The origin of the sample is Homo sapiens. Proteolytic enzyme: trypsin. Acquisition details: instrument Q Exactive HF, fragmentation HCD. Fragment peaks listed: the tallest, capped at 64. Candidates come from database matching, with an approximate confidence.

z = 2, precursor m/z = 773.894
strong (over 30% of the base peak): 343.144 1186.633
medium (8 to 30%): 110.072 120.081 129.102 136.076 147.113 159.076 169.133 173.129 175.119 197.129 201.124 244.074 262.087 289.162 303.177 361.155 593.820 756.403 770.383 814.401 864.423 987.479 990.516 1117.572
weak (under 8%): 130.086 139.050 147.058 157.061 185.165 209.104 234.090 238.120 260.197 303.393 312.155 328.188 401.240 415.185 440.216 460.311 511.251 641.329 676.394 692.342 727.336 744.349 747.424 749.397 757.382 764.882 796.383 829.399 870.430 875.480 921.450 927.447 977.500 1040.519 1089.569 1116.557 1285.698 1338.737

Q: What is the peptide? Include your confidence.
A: C(pam)SVPVDQASESLLK
Chance of being right: 0.99

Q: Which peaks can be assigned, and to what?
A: 129.102 is y1-H2O | 130.086 is y1-NH3 | 147.058 is a1 | 147.113 is y1 | 159.076 is int AS | 169.133 is int VP-CO | 173.129 is int SL-CO | 197.129 is int VP | 201.124 is int SL | 234.090 is a2 | 244.074 is b2-H2O | 260.197 is y2 | 262.087 is b2 | 312.155 is int PVD | 343.144 is b3-H2O | 361.155 is b3 | 440.216 is int PVDQ | 460.311 is y4 | 511.251 is int PVDQA | 593.820 is y11^2 | 676.394 is y6 | 747.424 is y7 | 764.882 is prec-H2O^2 | 875.480 is y8 | 990.516 is y9 | 1089.569 is y10 | 1186.633 is y11 | 1285.698 is y12

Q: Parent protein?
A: Guanine nucleotide-binding protein-like 3-like protein (GNL3L, Q9NVN8), residues 213 to 226.

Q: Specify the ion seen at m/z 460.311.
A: Peak m/z 460.311 -> y4: the last 4 residues (SLLK), charge 1+.

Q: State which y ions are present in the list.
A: y1, y2, y4, y6, y7, y8, y9, y10, y11 and y12.

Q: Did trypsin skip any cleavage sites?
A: No missed sites.